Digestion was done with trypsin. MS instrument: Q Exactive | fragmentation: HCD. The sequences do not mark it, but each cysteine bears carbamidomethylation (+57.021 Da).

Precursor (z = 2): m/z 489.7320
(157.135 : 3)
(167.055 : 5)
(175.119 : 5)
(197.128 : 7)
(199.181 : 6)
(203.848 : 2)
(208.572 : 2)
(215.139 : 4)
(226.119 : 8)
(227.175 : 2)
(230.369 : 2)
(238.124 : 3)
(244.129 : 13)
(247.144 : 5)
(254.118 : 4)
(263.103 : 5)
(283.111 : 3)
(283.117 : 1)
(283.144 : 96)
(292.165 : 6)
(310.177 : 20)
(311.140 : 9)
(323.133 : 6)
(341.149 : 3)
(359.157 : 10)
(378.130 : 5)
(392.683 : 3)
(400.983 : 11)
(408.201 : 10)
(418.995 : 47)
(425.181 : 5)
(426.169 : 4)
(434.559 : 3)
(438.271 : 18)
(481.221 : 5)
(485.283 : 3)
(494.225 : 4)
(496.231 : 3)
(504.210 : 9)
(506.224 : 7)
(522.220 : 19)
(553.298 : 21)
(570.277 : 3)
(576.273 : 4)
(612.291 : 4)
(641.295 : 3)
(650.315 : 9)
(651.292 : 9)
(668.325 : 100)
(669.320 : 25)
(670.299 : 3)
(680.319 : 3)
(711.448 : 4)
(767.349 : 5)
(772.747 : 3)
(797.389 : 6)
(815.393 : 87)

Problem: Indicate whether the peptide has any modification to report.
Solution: None to report.

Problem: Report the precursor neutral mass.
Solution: Taking the proton mass 1.00728 off the m/z and then multiplying by 2 gives 977.449 Da.

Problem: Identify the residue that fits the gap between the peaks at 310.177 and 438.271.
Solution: Gap: 128.094 | Match: lysine (K) | Residue mass: 128.095

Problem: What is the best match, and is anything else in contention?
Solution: YFDDKYK
Estimated confidence: secure, 99%

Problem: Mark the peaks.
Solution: 668.325 (y5), 283.144 (a2), 815.393 (y6), 553.298 (y4), 310.177 (y2), 522.220 (internal-DDKY), 438.271 (y3), 244.129 (internal-DK), 359.157 (internal-DDK), 408.201 (y6++), 651.292 (y5-NH3), 311.140 (b2), 650.315 (y5-H2O), 506.224 (internal-FDDK), 797.389 (y6-H2O), 292.165 (y2-H2O), 481.221 (precursor-NH3++), 378.130 (internal-FDD), 263.103 (internal-FD), 426.169 (b3)

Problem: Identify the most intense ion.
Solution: m/z 668.325 is identified as y5, representing the last 5 residues (DDKYK), charge 1+.